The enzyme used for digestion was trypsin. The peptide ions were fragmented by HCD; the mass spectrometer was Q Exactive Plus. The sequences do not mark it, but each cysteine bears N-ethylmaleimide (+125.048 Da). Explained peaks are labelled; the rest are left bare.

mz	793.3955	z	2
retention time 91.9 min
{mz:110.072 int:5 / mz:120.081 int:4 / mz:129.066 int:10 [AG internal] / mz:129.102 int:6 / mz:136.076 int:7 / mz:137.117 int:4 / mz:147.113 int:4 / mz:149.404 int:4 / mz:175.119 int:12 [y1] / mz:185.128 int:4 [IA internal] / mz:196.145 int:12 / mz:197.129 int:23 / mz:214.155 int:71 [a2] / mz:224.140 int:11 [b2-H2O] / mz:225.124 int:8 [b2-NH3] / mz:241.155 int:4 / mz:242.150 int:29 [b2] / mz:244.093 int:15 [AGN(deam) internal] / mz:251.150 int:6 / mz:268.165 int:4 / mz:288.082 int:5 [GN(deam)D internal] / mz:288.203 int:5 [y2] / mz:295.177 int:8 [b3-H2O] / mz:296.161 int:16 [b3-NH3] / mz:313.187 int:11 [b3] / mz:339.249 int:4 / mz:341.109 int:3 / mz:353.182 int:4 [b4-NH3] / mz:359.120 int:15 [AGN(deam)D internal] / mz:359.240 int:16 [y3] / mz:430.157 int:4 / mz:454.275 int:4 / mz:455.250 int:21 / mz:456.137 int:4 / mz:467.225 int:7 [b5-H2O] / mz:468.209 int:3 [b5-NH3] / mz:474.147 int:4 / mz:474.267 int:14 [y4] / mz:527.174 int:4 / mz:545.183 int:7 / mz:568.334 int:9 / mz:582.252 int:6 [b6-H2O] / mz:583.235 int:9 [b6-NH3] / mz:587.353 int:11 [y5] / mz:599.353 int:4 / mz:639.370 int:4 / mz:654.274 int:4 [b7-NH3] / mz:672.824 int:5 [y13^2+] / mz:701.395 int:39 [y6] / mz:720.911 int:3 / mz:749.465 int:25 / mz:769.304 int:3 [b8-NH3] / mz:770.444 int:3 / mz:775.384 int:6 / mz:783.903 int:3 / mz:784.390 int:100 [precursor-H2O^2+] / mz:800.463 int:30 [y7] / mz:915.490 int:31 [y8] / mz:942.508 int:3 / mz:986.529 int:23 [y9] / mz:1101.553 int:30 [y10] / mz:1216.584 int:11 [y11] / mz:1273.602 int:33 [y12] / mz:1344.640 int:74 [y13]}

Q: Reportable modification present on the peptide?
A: Yes (deamidation on N5).

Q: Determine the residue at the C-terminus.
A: The residue is arginine (R).

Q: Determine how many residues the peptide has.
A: Peptide length = 15 residues.

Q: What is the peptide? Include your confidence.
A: QIAGN(deam)DADVNLDALR, probability 0.99

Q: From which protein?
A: FI19014p1 (Fim, Q8IQZ7), residues 312 to 326; the same sequence is also encoded elsewhere (other genes: 2).

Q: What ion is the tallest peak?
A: The ion observed at m/z 784.390 is precursor-H2O^2+. It represents the whole peptide after loss of water.

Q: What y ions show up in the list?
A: y1, y2, y3, y4, y5, y6, y7, y8, y9, y10, y11, y12 and y13.

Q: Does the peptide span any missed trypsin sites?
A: No, none.